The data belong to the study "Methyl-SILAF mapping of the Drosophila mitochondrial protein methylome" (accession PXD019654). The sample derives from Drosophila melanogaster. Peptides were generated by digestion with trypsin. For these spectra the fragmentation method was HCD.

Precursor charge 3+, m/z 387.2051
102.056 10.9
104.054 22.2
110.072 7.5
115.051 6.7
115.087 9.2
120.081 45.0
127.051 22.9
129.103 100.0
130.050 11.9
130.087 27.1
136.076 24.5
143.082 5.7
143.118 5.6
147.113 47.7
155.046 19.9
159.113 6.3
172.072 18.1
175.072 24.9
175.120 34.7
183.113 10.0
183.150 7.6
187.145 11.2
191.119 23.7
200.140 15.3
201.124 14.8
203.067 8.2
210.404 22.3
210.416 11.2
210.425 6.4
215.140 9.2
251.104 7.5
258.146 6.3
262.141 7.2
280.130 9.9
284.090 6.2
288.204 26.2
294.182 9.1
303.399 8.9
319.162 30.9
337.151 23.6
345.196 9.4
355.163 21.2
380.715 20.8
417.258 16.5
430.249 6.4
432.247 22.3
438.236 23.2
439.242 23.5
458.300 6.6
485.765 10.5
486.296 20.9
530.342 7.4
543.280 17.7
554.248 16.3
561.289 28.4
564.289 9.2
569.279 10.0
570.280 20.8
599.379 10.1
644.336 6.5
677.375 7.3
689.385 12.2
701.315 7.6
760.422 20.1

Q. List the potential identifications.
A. GNEVAKELGDK (99%)

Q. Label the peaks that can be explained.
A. 102.056 imm. E, 129.103 y1-H2O, 130.087 y1-NH3, 147.113 y1, 155.046 b2-NH3, 172.072 b2, 262.141 y2, 284.090 b3-NH3, 319.162 y3, 345.196 y6 2+, 380.715 y7 2+, 430.249 y8 2+, 432.247 y4, 485.765 y9-H2O 2+, 543.280 y5-H2O, 561.289 y5, 689.385 y6, 760.422 y7

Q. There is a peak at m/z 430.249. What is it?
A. The signal at m/z 430.249 is annotated y8 2+: the last 8 residues (VAKELGDK), charge 2+.

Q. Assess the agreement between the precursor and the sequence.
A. theoretical_mz=387.2033; error=+4.7 ppm.